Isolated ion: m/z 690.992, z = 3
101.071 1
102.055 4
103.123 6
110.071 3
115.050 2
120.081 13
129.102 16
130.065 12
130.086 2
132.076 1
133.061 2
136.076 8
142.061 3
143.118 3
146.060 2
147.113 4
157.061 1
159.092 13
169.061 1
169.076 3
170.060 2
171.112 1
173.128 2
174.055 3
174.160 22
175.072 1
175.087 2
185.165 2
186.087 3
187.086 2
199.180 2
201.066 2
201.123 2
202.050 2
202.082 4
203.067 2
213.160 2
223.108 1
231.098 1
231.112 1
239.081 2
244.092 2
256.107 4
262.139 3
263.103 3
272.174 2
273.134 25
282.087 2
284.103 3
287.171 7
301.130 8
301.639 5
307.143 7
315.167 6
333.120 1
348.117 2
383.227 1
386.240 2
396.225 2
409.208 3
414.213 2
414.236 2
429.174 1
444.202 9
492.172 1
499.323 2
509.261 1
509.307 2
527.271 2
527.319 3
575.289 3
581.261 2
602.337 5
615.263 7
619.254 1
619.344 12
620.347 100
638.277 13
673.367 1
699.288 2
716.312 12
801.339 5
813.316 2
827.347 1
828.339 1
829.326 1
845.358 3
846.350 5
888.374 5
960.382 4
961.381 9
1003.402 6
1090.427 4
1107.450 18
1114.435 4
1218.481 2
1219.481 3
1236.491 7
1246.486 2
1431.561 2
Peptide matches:
- SGGIVLLGQDQDSYGGDFDK | very strong
Monoisotopic mass: 2069.9542 Da | Cleavages seen: 14 of 19 | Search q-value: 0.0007 | Stretches of unproven order: S1-G3, G8-Q9, D10-Q11, G16-D17
Labelled peaks:
Imm-Q	101.071
Imm-F	120.081
y(1)-H2O	129.102
y(1)-NH3	130.086
Imm-Y	136.076
y(1)	147.113
b(3)	202.082
y(2)	262.139
a(4)	287.171
b(4)	315.167
a(5)	386.240
b(5)-H2O	396.225
y(3)	409.208
b(5)	414.236
a(6)	499.323
b(6)-H2O	509.307
b(6)	527.319
y(5)	581.261
y(6)	638.277
y(7)	801.339
y(8)	888.374
y(9)	1003.402
y(10)-NH3	1114.435
y(11)	1246.486
y(13)	1431.561

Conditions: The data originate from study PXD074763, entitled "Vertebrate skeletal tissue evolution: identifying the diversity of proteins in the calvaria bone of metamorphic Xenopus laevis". Sample species: Xenopus laevis. The study characterises the protein composition of calvaria (frontoparietal) bone from metamorphic Xenopus laevis tadpoles, to compare variation between sister proteins produced by gene duplication. Bone matrix proteins were extracted sequentially with guanidine (E1) and then EDTA (E2) and analysed by shotgun proteomics. Recorded for this sample: material: calvaria bone (frontoparietal); time: stage NF60 (metamorphic tadpole). Cleavage enzyme: trypsin. These spectra were measured on Q Exactive HF-X. Note that fragments of known charge are reported as if singly charged.